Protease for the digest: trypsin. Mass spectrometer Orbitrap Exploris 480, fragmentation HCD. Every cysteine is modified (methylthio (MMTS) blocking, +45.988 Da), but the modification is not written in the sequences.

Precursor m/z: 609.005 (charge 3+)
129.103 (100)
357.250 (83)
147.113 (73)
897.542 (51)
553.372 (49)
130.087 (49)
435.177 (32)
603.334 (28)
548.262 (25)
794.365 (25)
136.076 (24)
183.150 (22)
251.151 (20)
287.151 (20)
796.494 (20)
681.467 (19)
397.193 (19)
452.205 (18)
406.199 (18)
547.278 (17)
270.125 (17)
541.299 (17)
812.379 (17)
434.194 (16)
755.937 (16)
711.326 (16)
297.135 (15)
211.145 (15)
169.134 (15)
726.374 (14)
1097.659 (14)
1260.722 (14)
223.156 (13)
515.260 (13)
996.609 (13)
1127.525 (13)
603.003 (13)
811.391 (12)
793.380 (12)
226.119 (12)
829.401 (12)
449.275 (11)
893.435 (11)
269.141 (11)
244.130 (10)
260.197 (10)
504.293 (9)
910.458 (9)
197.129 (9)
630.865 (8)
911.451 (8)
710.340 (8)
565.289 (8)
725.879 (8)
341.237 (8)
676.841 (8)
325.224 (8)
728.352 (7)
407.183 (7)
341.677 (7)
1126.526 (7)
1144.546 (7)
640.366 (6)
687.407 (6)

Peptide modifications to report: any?
Nope.

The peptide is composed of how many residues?
Residue count: 15.

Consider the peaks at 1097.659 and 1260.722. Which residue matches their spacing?
The peaks are 163.063 apart, matching tyrosine (Y) with residue mass 163.063.

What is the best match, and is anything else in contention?
  QWHLYTVTDKPVPIK - 99%

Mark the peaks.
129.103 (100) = y1-H2O
357.250 (83) = y3
147.113 (73) = y1
897.542 (51) = y8
553.372 (49) = y5
130.087 (49) = y1-NH3
435.177 (32) = b3-NH3
603.334 (28) = p-NH3^3
548.262 (25) = b4-NH3
794.365 (25) = unknown
136.076 (24) = imm Y
183.150 (22) = int PI-CO
251.151 (20) = int HL
287.151 (20) = a2
796.494 (20) = y7
681.467 (19) = y6
397.193 (19) = unknown
452.205 (18) = b3
406.199 (18) = b6-H2O^2
547.278 (17) = b4-H2O
270.125 (17) = unknown
541.299 (17) = unknown
812.379 (17) = b6-NH3
434.194 (16) = b3-H2O
755.937 (16) = y13^2
711.326 (16) = b5-NH3
297.135 (15) = b2-H2O
211.145 (15) = int PI
169.134 (15) = int PV-CO
726.374 (14) = b12-NH3^2
1097.659 (14) = y10
1260.722 (14) = y11
223.156 (13) = int HL-CO
515.260 (13) = b8^2
996.609 (13) = y9
1127.525 (13) = b9-NH3
603.003 (13) = p-H2O^3
811.391 (12) = b6-H2O
793.380 (12) = unknown
226.119 (12) = unknown
829.401 (12) = b6
449.275 (11) = y8^2
893.435 (11) = unknown
269.141 (11) = unknown
244.130 (10) = int DK
260.197 (10) = y2
504.293 (9) = y13^3
910.458 (9) = b7-H2O
197.129 (9) = int PV
630.865 (8) = y11^2
911.451 (8) = b7-NH3
710.340 (8) = b5-H2O
565.289 (8) = b4
725.879 (8) = b12-H2O^2
341.237 (8) = y6^2
676.841 (8) = b11-NH3^2
325.224 (8) = int KPV
728.352 (7) = b5
407.183 (7) = unknown
341.677 (7) = unknown
1126.526 (7) = b9-H2O
1144.546 (7) = b9
640.366 (6) = unknown
687.407 (6) = y12^2